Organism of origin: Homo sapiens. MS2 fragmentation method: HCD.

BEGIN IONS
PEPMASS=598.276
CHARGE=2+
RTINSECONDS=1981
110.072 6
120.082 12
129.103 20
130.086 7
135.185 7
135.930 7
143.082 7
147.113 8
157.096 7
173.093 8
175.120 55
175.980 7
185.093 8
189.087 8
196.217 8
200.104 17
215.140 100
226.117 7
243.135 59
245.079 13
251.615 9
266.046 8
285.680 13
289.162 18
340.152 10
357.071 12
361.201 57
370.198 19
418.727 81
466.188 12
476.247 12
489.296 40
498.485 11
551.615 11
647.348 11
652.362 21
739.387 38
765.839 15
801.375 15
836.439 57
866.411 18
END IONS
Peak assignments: 175.120 [y1] | 361.201 [y2] | 489.296 [y3] | 652.362 [y4] | 739.387 [y5] | 370.198 [y5^2] | 836.439 [y6] | 418.727 [y6^2] | 476.247 [y7^2] | 245.079 [b2] | 185.093 [internal-PS]
Best hit: DEDPSYKWR, confident, 99%
Modified residues: none | Calculated monoisotopic mass: 1194.5306 Da | Matched intensity: 47% | Backbone bonds with an ion: 7 of 8 | Order not fixed by the main ion series: D1-E2